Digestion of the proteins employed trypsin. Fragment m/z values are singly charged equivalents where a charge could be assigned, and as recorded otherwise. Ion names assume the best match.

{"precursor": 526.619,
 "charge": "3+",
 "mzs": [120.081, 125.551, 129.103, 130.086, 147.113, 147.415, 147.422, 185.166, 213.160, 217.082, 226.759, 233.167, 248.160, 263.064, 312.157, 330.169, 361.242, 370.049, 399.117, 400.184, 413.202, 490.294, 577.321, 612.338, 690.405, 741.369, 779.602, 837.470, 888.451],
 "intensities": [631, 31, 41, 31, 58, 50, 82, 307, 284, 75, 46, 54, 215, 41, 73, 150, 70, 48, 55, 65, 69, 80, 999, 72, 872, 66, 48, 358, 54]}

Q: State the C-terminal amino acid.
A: Lysine, written K.

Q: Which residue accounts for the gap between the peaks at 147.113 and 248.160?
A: The step is 101.047; threonine (T) has residue mass 101.048 and matches it.

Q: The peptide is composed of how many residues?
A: The peptide is 14 residues long.

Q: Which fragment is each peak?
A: {"imm F": 120.08, "y1-18": 129.10, "y1-17": 130.09, "y1": 147.11, "a2": 185.17, "b2": 213.16, "int(SE)": 217.08, "y2": 248.16, "int(LSE-18)": 312.16, "int(LSE)": 330.17, "y3": 361.24, "int(LGND)": 400.18, "y4": 490.29, "y5": 577.32, "b6": 612.34, "y6": 690.41, "b7": 741.37, "y7": 837.47, "b8": 888.45}

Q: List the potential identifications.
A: VLLGNDEFLSELTK, 99%

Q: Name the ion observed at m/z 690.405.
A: m/z 690.405 is labelled y6, which refers to the last 6 residues (LSELTK), charge 1+.

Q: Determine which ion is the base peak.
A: What appears at m/z 577.321 is y5, namely the last 5 residues (SELTK), charge 1+.

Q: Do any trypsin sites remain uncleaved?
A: Count: 0.